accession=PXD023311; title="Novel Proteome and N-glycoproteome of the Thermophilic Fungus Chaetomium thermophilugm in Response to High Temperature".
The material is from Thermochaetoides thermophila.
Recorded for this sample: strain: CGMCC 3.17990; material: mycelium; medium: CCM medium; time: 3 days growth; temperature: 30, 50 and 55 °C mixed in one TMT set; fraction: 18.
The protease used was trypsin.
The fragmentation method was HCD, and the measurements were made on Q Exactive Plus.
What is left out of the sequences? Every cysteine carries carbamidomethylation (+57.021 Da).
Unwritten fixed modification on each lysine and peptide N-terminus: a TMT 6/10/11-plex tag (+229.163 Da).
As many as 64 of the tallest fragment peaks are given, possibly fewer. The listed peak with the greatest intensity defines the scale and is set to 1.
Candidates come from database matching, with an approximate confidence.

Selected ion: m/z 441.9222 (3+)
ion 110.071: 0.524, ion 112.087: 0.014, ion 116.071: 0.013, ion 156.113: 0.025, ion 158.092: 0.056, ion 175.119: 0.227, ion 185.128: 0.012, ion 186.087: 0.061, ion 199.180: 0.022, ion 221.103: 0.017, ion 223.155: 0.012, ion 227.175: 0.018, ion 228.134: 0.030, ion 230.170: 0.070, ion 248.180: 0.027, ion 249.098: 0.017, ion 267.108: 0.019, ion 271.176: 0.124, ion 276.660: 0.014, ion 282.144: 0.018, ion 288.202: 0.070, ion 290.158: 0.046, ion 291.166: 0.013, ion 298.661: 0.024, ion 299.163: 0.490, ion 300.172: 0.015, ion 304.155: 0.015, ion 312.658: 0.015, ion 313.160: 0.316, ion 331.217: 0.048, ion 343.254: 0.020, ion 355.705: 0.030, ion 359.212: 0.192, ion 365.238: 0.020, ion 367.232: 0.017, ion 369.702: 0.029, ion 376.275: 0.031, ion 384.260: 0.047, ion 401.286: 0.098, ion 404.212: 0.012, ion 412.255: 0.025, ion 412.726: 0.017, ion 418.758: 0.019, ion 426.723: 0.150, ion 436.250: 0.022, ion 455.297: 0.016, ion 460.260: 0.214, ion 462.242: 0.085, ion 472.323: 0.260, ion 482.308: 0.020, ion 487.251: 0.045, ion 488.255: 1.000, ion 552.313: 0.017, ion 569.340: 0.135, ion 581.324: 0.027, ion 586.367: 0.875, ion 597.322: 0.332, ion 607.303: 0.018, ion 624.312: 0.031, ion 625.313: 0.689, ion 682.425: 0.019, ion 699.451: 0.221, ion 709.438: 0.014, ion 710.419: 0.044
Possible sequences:
#1 EEHINALIR (confidence 99%)
Elemental formula: C55[13C]4H99N16[15N]O17
Precursor error: -4.7 ppm
Backbone bonds with an ion: 8 of 8
Neutral mass: 1322.745 Da
Annotation:
110.071,immonium H
112.087,immonium R-NH3
158.092,y1-NH3
175.119,y1
185.128,internal-AL
186.087,internal-NA
199.180,internal-LI-CO
227.175,internal-LI
228.134,internal-IN
230.170,whole tag
249.098,internal-EH-H2O
267.108,internal-EH
271.176,y2-NH3
288.202,y2
304.155,b3-H2O++
313.160,b3++
331.217,a1
359.212,b1
369.702,b4++
384.260,y3-NH3
401.286,y3
412.255,internal-INAL
418.758,y7++
426.723,b5++
436.250,precursor-NH3+++
455.297,y4-NH3
460.260,a2
462.242,b6++
472.323,y4
488.255,b2
569.340,y5-NH3
586.367,y5
597.322,a3
607.303,b3-H2O
625.313,b3
682.425,y6-NH3
699.451,y6